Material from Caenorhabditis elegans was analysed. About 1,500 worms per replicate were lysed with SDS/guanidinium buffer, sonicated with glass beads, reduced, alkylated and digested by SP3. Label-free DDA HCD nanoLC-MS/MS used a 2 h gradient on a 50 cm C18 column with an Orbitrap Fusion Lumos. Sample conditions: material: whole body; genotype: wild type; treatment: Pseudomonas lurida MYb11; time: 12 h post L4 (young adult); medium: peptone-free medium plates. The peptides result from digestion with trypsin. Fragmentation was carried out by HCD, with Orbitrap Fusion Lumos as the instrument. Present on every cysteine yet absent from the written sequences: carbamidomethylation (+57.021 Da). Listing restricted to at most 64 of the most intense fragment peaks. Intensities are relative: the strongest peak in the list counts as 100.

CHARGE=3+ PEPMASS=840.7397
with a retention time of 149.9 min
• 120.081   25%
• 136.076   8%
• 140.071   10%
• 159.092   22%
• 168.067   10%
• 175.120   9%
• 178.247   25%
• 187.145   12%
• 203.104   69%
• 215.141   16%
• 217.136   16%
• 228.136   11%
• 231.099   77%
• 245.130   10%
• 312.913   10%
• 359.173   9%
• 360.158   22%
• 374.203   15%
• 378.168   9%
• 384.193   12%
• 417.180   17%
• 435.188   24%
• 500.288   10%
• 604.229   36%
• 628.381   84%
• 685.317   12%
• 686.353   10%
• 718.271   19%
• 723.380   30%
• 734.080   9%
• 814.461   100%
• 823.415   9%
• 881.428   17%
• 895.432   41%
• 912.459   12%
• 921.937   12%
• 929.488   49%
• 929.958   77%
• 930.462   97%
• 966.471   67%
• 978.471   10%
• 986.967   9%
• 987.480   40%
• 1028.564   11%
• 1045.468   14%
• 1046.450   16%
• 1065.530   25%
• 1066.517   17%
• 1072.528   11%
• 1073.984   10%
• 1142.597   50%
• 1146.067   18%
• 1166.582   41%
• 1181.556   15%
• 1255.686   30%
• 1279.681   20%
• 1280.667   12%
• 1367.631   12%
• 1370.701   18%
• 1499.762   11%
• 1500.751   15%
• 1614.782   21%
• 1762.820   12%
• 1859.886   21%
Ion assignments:
- 120.081: Imm-F
- 159.092: Imm-W
- 203.104: a2
- 217.136: int PF-CO
- 228.136: int IN
- 231.099: b2
- 245.130: int PF
- 359.173: int NPF
- 360.158: b3-H2O
- 378.168: b3
- 417.180: b4-H2O
- 435.188: b4
- 604.229: int PFDED
- 628.381: y5
- 814.461: y6
- 881.428: y14^2
- 912.459: y7-NH3
- 929.488: y7
- 929.958: y15^2
- 930.462: y15^2 M+1
- 978.471: y16-NH3^2
- 986.967: y16^2
- 1028.564: y8
- 1142.597: y9
- 1255.686: y10
- 1370.701: y11
- 1499.762: y12
- 1614.782: y13
Match: TEFGINPFDEDINVDWPIRDK (confidence 99%)
Modifications: none | Chemical formula: C114H166N28O37 | Calculated monoisotopic mass: 2519.1969 Da | Precursor error: +0.2 ppm | Matched intensity: 59% | Cleavages seen: 15 of 20 | Species: Caenorhabditis elegans | Measured neutral mass: 2519.197 Da